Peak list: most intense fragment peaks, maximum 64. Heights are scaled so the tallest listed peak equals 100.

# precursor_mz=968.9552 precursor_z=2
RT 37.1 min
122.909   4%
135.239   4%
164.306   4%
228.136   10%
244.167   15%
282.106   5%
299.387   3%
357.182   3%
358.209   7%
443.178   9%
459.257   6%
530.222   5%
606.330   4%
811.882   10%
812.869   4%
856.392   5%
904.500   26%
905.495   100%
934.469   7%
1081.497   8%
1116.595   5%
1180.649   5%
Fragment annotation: 244.17 y2, 811.88 y14^2, 228.14 b2, 443.18 int. PSEE, 1081.50 y9, 934.47 y8, 358.21 y3, 459.26 y4, 856.39 b8, 606.33 y5
Suggested sequence: INSPSEEVM[Oxidation]QEAFTNPK [99%]
Monoisotopic mass: 1935.8884 Da
Share of listed intensity explained: 33%
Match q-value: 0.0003
From protein: Genetic interactor of prohibitins 3, mitochondrial (GEP3, Q08622)
Position in protein: 250-266
Organism: Saccharomyces cerevisiae

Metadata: The sample material stems from Saccharomyces cerevisiae. Sample conditions: material: mitochondria; genotype: fmp40 deletion; method: Orbitrap Exploris 480, DDA positive mode. The peptides result from digestion with trypsin. Peptides were fragmented with HCD.